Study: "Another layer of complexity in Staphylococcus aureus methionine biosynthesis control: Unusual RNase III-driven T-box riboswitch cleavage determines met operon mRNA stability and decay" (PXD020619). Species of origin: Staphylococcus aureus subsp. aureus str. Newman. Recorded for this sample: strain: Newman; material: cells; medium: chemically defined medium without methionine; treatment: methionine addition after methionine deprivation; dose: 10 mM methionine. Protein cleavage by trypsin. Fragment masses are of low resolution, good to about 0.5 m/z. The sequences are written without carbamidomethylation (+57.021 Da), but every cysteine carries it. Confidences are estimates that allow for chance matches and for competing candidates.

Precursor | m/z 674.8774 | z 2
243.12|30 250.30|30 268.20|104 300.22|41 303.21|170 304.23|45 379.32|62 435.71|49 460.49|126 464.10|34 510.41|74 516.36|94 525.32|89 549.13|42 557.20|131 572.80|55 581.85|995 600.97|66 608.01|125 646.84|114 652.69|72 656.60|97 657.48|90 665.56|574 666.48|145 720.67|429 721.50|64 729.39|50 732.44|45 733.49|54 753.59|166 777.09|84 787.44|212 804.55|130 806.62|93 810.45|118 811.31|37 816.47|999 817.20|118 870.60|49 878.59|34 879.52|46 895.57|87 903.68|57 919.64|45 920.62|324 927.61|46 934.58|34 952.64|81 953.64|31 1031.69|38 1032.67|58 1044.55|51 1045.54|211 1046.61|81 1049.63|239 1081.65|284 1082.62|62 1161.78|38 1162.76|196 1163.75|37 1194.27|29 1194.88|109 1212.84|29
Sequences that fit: {"SVLENCK[+8.0142]LELK[+8.0142]": "99%"}
Mods: a heavy SILAC label on K7 and a heavy SILAC label on K11
Theoretical neutral mass: 1347.7403 Da
Mass error: -0.0 ppm
Explained intensity: 43%
Bond coverage: 7 of 10
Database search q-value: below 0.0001
Protein match: Asparagine--tRNA ligase (asnS, A6QH05)
Location: 248-258
Taxon: Staphylococcus aureus
Residues the ladder does not order: S1-V2, C6-K7, L10-K11
Ions assigned: 581.85 -> y9++, 665.56 -> parent-H2O++, 920.62 -> y7+, 1081.65 -> b9+, 1049.63 -> y8+, 1162.76 -> y9+, 268.20 -> y2+, 516.36 -> y8-H2O++, 806.62 -> y6+, 525.32 -> b5-H2O+, 952.64 -> b8+, 510.41 -> y4+, 1082.62 -> b9+ iso1, 379.32 -> y3-H2O+, 1032.67 -> y8-NH3+, 903.68 -> y7-NH3+, 300.22 -> b3+, 1031.69 -> y8-H2O+, 1163.75 -> y9+ iso1, 934.58 -> b8-H2O+, 953.64 -> b8+ iso1, 250.30 -> y2-H2O+